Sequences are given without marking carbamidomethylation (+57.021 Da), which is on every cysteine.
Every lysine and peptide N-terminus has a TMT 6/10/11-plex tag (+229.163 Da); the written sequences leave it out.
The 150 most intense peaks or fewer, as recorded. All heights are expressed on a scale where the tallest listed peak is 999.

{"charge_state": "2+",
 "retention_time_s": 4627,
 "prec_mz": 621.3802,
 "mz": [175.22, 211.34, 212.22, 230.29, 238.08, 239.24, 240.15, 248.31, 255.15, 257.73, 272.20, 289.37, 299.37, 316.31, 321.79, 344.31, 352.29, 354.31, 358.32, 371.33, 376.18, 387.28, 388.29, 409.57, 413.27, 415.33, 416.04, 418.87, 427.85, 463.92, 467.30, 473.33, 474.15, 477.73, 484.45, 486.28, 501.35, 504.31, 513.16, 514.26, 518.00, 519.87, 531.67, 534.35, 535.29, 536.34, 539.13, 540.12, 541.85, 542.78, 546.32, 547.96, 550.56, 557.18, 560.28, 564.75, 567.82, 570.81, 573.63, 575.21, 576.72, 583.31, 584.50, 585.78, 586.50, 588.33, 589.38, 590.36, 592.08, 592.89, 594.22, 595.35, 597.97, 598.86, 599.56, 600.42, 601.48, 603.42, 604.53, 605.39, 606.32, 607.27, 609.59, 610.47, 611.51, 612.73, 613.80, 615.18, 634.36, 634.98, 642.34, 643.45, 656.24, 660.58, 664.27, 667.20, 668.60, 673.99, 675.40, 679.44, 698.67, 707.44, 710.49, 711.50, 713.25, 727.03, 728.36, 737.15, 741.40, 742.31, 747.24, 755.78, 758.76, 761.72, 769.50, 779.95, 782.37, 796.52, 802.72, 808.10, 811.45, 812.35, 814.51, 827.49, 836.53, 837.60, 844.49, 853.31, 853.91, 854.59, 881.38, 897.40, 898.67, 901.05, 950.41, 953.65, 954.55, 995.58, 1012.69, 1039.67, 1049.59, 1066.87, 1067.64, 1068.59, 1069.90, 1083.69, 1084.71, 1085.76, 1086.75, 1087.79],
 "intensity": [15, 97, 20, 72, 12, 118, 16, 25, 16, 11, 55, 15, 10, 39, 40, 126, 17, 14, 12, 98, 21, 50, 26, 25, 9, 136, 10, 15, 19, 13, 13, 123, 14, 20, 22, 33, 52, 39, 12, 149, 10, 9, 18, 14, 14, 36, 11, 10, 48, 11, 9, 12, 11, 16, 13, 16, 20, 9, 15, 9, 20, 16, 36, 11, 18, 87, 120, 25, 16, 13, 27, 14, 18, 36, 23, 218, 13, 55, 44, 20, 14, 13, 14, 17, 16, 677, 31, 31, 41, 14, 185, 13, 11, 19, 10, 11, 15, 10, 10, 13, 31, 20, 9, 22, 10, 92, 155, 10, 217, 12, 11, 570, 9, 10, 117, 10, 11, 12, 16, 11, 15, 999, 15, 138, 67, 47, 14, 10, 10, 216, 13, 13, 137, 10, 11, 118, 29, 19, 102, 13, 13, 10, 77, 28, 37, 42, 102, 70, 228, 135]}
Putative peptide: NAVQVLVNR 0.99
Calculated monoisotopic mass: 1240.7455 Da
Error: +0.3 ppm
Cleavages seen: 8 of 8
Organism: Paratrimastix pyriformis
Neutral mass: 1240.746 Da
Marked peaks:
y4: 501.35
y5: 600.42
y6: 728.36
y7: 827.49
y8: 898.67
b1: 344.31
b2: 415.33
b3: 514.26
b4: 642.34
b5: 741.40
b6: 854.59
b7: 953.65
b8: 1067.64
y2-NH3: 272.20
y3-NH3: 371.33
y4-NH3: 484.45
y6-NH3: 711.50
b6-H2O: 836.53
a1: 316.31
a2: 387.28
a3: 486.28
precursor-H2O^2: 612.73
y5 iso1: 601.48
b4 iso1: 643.45
b5 iso1: 742.31
b7 iso1: 954.55
b8 iso1: 1068.59

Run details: The sample was obtained from Paratrimastix pyriformis. Protease for the digest: trypsin. MS2 spectra: CID, acquired on Orbitrap Fusion. Expect fragment mass errors of up to 0.5 m/z.